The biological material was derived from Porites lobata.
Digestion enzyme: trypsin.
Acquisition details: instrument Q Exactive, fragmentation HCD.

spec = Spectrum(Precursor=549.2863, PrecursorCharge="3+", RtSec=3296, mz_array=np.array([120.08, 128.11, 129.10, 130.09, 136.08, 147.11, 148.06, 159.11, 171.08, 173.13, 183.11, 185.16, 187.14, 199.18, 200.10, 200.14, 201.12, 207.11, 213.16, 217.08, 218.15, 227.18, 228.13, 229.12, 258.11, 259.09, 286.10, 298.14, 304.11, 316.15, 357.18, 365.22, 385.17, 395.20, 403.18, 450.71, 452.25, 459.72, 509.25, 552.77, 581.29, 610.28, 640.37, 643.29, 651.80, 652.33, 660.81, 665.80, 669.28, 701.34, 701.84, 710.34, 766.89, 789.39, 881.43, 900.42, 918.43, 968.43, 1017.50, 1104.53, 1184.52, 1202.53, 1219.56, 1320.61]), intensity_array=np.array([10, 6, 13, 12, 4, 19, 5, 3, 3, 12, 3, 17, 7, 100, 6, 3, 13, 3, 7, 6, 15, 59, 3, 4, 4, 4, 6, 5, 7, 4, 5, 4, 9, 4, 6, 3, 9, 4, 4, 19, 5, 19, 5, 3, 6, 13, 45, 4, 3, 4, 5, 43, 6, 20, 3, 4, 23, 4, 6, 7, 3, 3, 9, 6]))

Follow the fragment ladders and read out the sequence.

The precursor m/z of 549.2863 at charge 3+ translates to a neutral mass of 1644.837 Da.

With water plus a proton (19.018) as the starting point, the y ladder from the C-terminus reads:
y1 147.11: +128.09 = K
y2 218.15: +71.04 = A
y3 365.22: +147.07 = F
y4 452.25: +87.03 = S
y5 581.29: +129.04 = E
y6 652.33: +71.04 = A
y7 789.39: +137.06 = H
y8 918.43: +129.04 = E
y9 1017.50: +99.07 = V
y10 1104.53: +87.03 = S
y11 1219.56: +115.03 = D
y12 1320.61: +101.05 = T
Mass difference, last y ion to MH+: 325.23 = an unresolved gap

What the steps support is [325.23]TDSVEHAESFAK; they leave the rest open.

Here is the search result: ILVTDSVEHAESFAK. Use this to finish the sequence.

- ILV: calculated 325.237, observed 325.23
Total: 1644.836 Da calculated, 1644.837 Da from the precursor.

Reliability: 99%
Fragment ions: imm(F) = 120.08; y1-H2O = 129.10; y1-NH3 = 130.09; y1 = 147.11; y3(2+) = 183.11; int. LV-CO = 185.16; a2 = 199.18; y2-H2O = 200.14; y2-NH3 = 201.12; int. LV = 213.16; int. TD = 217.08; y2 = 218.15; b2 = 227.18; int. VE = 229.12; int. TDS-H2O = 286.10; int. VTD-H2O = 298.14; int. TDS = 304.11; int. VTD = 316.15; y3 = 365.22; y7(2+) = 395.20; int. VTDS = 403.18; y8-H2O(2+) = 450.71; y4 = 452.25; y8(2+) = 459.72; y9(2+) = 509.25; y10(2+) = 552.77; y5 = 581.29; y11(2+) = 610.28; y12-H2O(2+) = 651.80; y6 = 652.33; y12(2+) = 660.81; y13-H2O(2+) = 701.34; y13-H2O(2+) 13C = 701.84; y13(2+) = 710.34; y14(2+) = 766.89; y7 = 789.39; y8-H2O = 900.42; y8 = 918.43; y9 = 1017.50; y10 = 1104.53; y11-NH3 = 1202.53; y11 = 1219.56; y12 = 1320.61